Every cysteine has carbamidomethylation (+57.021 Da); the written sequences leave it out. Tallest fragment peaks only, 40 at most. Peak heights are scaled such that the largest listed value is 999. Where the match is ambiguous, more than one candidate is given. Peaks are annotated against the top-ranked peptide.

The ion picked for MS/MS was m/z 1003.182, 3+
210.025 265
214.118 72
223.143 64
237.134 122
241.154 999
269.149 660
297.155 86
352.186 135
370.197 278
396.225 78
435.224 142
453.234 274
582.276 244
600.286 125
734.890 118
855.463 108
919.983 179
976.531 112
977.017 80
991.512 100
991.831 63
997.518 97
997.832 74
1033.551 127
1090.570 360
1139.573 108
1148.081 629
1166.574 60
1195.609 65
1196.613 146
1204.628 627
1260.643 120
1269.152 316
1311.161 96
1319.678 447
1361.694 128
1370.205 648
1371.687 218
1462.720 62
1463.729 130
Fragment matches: a2 (241.154); b2 (269.149); b3-18 (352.186); b3 (370.197); b4-18 (453.234); b5-18 (582.276); b5 (600.286); y12^2+ (734.890); y14^2+ (855.463); y15^2+ (919.983); y16^2+ (976.531); prec-17^3+ (997.518); y17^2+ (1033.551); y18^2+ (1090.570); y19-17^2+ (1139.573); y19^2+ (1148.081); y20-18^2+ (1195.609); y20^2+ (1204.628); y21-17^2+ (1260.643); y21^2+ (1269.152); y22-17^2+ (1311.161); y22^2+ (1319.678); y23-17^2+ (1361.694); y23^2+ (1370.205)
Candidates, best first:
* [Delta:H(2)C(2)]-ELTTEIDNNIEQISSYKSEITELRR [40%]

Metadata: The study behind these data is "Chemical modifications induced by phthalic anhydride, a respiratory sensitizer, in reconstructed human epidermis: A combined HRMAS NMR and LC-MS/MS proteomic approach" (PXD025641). The sample was obtained from Homo sapiens. Digestion protease: trypsin. Acquisition was done on Q Exactive HF.